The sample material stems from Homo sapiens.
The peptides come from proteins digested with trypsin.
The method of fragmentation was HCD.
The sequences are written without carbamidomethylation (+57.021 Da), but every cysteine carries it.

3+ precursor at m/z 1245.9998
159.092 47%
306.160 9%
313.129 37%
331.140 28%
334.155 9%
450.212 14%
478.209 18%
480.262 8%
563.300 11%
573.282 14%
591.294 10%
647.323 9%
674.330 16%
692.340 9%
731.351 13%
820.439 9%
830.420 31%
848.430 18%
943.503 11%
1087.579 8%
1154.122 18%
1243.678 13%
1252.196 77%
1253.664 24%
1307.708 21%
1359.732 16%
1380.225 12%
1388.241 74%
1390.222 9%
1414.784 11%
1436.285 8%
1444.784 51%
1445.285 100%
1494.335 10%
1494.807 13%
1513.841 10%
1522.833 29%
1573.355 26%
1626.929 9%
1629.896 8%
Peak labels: 480.262 (y3 +WFK); 1414.784 (y11); 1513.841 (y12 +V); 1626.929 (y13 +L); 1154.122 (y20++); 1252.196 (y22++ +PV); 1359.732 (y24++ +SQ); 1388.241 (y25++ +G); 1444.784 (y26++ +L); 1522.833 (y28++ +GV); 1573.355 (y29++ +T); 1629.896 (y30++ +L); 331.140 (b3 +GSW); 478.209 (b4 +F); 591.294 (b5 +L); 692.340 (b6 +T); 848.430 (b8 +GV); 1243.678 (y22-NH3++); 1307.708 (y23-NH3++); 1436.285 (y26-NH3++); 313.129 (b3-H2O); 573.282 (b5-H2O); 674.330 (b6-H2O); 731.351 (b7-H2O); 830.420 (b8-H2O); 943.503 (b9-H2O); 450.212 (a4); 563.300 (a5); 820.439 (a8); 306.160 (internal-WF-CO); 334.155 (internal-WF); 159.092 (immonium W); 1445.285 (y26++ isotope)
Leading candidate: GSWFLTGVLGSQPVGGQAHMVLVTKVSRYSLWFK
Posterior probability: 0.90
Mods: none
Theoretical neutral mass: 3734.9759 Da
Precursor mass error: +0.4 ppm
Source protein: Vitamin K-dependent protein Z (PROZ, P22891)
Taxon: Homo sapiens
Neutral mass: 3734.978 Da
Stretches of unproven order: G1-W3, G7-V8, S11-Q12, P13-V14, G15-V21, T24-L31, W32-K34